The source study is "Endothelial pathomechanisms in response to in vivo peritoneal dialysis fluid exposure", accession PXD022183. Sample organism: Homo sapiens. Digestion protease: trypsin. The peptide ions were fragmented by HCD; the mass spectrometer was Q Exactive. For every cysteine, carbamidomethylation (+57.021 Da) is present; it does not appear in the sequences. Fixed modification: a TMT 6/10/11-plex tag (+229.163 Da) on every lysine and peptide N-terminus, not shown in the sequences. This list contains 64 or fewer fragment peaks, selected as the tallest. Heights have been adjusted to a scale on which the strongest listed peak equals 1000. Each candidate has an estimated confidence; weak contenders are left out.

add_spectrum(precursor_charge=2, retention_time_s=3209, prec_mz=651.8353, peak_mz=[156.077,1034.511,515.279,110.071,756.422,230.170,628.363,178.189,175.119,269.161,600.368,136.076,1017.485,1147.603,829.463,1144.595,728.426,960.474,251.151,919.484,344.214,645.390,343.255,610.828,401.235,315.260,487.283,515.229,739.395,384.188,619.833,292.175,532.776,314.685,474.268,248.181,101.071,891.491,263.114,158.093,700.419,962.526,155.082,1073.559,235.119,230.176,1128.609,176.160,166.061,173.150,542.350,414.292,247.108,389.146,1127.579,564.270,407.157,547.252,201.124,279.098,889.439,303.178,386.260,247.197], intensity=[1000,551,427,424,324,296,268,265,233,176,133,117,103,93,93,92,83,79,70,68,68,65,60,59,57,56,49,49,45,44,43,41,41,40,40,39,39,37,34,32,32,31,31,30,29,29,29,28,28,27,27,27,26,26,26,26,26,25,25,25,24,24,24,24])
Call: NGNLQYDLH
Confidence in the match: 99%
Modified residues: only the fixed ones | Formula: C54[13C]4H88N15[15N]O18 | Calculated monoisotopic mass: 1301.6567 Da | Precursor error: -0.5 ppm | Matched intensity: 70% | Backbone bonds with an ion: 8 of 8 | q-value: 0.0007 | Neutral mass: 1301.656 Da
Labelled peaks: 101.071 is Q immonium, 110.071 is H immonium, 136.076 is Y immonium, 156.077 is y1, 230.170 is intact tag, 251.151 is y2-18, 269.161 is y2, 279.098 is YD internal, 344.214 is b1, 384.188 is y3, 401.235 is b2, 407.157 is QYD internal, 487.283 is a3, 515.279 is b3, 547.252 is y4, 600.368 is a4, 628.363 is b4, 728.426 is a5, 739.395 is b5-17, 756.422 is b5, 891.491 is a6, 919.484 is b6, 1017.485 is b7-17, 1034.511 is b7, 1147.603 is b8